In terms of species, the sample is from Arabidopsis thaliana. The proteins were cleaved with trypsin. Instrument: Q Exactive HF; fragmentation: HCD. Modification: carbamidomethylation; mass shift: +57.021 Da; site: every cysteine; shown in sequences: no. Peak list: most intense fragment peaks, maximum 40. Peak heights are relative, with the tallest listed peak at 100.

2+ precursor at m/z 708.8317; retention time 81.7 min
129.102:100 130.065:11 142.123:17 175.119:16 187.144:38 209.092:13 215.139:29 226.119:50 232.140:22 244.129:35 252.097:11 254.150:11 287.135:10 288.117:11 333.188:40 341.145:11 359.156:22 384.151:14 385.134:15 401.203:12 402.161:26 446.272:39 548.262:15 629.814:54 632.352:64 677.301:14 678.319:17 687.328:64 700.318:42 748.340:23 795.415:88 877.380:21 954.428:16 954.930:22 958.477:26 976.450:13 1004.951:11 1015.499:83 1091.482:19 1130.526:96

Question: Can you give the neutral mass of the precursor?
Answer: Multiplying (m/z − 1.00728) by 2 gives a neutral mass of 1415.649 Da.

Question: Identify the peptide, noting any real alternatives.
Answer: (carb)-DKDGYYWLTGR
Probability correct: 0.90
Lower-ranked matches: nothing close

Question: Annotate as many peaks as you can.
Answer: 175.119 -> y1; 232.140 -> y2; 333.188 -> y3; 446.272 -> y4; 632.352 -> y5; 795.415 -> y6; 958.477 -> y7; 1015.499 -> y8; 1130.526 -> y9; 629.814 -> y10(2+); 287.135 -> b2; 402.161 -> b3; 384.151 -> b3-H2O; 385.134 -> b3-NH3; 700.318 -> precursor-NH3(2+); 187.144 -> int. LT-CO; 215.139 -> int. LT; 244.129 -> int. KD

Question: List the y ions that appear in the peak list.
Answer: y1, y2, y3, y4, y5, y6, y7, y8, y9 and y10.

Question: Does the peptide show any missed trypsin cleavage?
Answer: 1 found, after K2.